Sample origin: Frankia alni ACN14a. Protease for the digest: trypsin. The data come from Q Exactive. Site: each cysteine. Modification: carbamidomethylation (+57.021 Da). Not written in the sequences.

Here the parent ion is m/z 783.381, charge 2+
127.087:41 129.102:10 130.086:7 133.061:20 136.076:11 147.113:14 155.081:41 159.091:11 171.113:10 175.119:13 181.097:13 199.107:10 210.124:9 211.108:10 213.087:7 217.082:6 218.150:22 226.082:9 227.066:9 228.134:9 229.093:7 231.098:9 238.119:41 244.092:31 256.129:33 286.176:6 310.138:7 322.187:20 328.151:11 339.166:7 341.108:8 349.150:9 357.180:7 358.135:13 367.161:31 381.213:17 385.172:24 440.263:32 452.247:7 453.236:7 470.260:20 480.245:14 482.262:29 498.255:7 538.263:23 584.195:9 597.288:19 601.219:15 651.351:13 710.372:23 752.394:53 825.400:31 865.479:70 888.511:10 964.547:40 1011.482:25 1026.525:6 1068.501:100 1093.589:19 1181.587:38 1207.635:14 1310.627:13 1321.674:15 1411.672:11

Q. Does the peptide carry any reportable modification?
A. No.

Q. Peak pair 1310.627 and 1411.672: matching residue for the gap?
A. The step is 101.045; threonine (T) has residue mass 101.048 and matches it.

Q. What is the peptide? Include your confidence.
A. GPTELGWDLDTYAK - 0.99

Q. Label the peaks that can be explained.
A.
m/z 127.087: a2
m/z 129.102: y1-H2O
m/z 130.086: y1-NH3
m/z 136.076: imm Y
m/z 147.113: y1
m/z 155.081: b2
m/z 159.091: imm W
m/z 171.113: internal-LG
m/z 181.097: internal-PT-H2O
m/z 199.107: internal-PT
m/z 213.087: internal-TE-H2O
m/z 217.082: internal-DT
m/z 218.150: y2
m/z 228.134: a3
m/z 231.098: internal-TE
m/z 238.119: b3-H2O
m/z 256.129: b3
m/z 310.138: internal-PTE-H2O
m/z 328.151: internal-PTE
m/z 357.180: a4
m/z 367.161: b4-H2O
m/z 381.213: y3
m/z 385.172: b4
m/z 470.260: a5
m/z 480.245: b5-H2O
m/z 482.262: y4
m/z 498.255: b5
m/z 597.288: y5
m/z 710.372: y6
m/z 825.400: y7
m/z 1011.482: y8
m/z 1068.501: y9
m/z 1181.587: y10
m/z 1310.627: y11
m/z 1411.672: y12

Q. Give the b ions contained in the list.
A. b2, b3, b4 and b5.

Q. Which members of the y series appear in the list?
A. y1, y2, y3, y4, y5, y6, y7, y8, y9, y10, y11 and y12.